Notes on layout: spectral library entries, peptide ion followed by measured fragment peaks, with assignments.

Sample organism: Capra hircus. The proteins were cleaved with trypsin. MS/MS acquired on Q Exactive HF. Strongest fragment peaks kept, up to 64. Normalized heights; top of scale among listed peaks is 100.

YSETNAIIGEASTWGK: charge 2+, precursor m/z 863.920
```
120.08;10
129.10;17 y1-H2O
136.08;58 imm. Y
147.11;13 y1
159.09;10 imm. W
175.12;8
185.13;8 int. AI
204.13;25 y2
213.09;10
216.10;16 int. TN
223.11;20 a2
233.09;29 b2-H2O
251.10;19 b2
268.17;10
287.13;20 int. TNA
299.17;10 int. NAI
303.10;6
309.12;3
318.13;9 int. SET
327.13;10
355.20;3
362.13;20 b3-H2O
371.19;3 int. IGEA
380.14;7 b3
390.21;37 y3
398.17;8
416.18;7 int. ETNA
463.18;3 b4-H2O
468.17;6
481.19;7 b4
485.20;11
491.26;19 y4
503.21;11
529.26;4
532.20;3
560.20;9
578.29;23 y5
598.28;5
599.28;6
621.25;9
648.26;7 b6-H2O
649.33;21 y6
666.27;17 b6
716.33;3
734.34;8
744.32;2
760.36;2 y7-H2O
761.35;3 b7-H2O
778.37;10 y7
835.39;86 y8
839.42;2
898.47;7
930.47;5 y9-H2O
948.48;100 y9
958.45;3
1061.56;47 y10
1132.60;23 y11
1173.60;2
1229.62;2 y12-NH3
1246.64;17 y12
1323.62;3
1347.69;14 y13
1445.99;2
1476.73;3 y14
```
Confidence in the match: high, 99%